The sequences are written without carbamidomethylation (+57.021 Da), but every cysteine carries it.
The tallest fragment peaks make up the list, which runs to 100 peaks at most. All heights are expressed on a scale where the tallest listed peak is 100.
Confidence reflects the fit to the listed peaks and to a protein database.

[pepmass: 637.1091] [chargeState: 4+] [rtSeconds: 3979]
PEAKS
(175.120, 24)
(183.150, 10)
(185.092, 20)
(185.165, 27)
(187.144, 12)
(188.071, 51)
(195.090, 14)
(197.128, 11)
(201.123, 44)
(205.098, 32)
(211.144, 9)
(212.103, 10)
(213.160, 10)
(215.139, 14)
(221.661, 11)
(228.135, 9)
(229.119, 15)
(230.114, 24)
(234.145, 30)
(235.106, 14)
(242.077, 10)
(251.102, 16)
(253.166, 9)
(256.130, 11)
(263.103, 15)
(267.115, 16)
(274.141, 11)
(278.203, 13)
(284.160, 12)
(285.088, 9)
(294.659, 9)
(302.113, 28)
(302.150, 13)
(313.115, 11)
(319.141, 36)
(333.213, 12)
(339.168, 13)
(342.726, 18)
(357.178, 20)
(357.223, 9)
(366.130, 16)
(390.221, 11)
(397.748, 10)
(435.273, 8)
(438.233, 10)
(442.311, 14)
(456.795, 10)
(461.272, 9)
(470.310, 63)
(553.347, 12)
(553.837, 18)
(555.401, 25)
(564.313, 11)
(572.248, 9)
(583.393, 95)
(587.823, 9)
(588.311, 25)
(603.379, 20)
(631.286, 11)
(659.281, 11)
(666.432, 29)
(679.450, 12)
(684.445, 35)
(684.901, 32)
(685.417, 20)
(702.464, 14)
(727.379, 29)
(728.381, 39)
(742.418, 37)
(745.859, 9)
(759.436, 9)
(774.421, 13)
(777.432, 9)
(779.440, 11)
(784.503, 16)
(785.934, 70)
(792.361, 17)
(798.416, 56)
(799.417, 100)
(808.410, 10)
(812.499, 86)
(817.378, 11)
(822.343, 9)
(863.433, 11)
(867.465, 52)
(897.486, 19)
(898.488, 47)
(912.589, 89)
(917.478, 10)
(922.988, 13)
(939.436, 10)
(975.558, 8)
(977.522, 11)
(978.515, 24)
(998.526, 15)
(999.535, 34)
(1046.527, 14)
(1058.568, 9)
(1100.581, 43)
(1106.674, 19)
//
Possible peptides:
1. LRSLITQYSDYVGHPIKLQVSK	99%
PTMs: none
Elemental formula: C116H189N31O33
Matched intensity: 42%
Cleavages seen: 15 of 21
From protein: Chaperone protein HtpG (htpG, Q1CZI7)
Position in protein: 198-219
Observed mass: 2544.407 Da
Assignments: 234.145 y2 +SK | 333.213 y3 +V | 461.272 y4 +Q | 702.464 y6 +KL | 912.589 y8 +PI | 456.795 y8++ | 1106.674 y10 +GH | 553.837 y10++ | 603.379 y11++ +V | 684.901 y12++ +Y | 742.418 y13++ +D | 785.934 y14++ +S | 867.465 y15++ +Y | 357.223 b3 +LRS | 470.310 b4 +L | 583.393 b5 +I | 684.445 b6 +T | 342.726 b6++ | 812.499 b7 +Q | 975.558 b8 +Y | 685.417 y6-NH3 | 777.432 y14-NH3++ | 922.988 y16-NH3++ | 253.166 b2-NH3 | 666.432 b6-H2O | 397.748 b7-H2O++ | 808.410 b14-H2O++ | 977.522 b17-H2O++ | 442.311 a4 | 555.401 a5 | 784.503 a7 | 366.130 YSD internal | 679.450 PIKLQV internal
Likely co-fragmented peptide: TATTVAYEIFR [z=2] - 175.120 y1 | 274.141 b3 | 435.273 y3 | 564.313 y4 | 727.379 y5 | 798.416 y6 | 897.486 y7 | 998.526 y8

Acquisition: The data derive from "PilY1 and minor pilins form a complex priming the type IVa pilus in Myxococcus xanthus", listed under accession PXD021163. The biological material was derived from Myxococcus xanthus DK 1622. Recorded for this sample: strain: DK1622 derivative. Proteins were digested with trypsin. For these measurements the instrument was Q Exactive.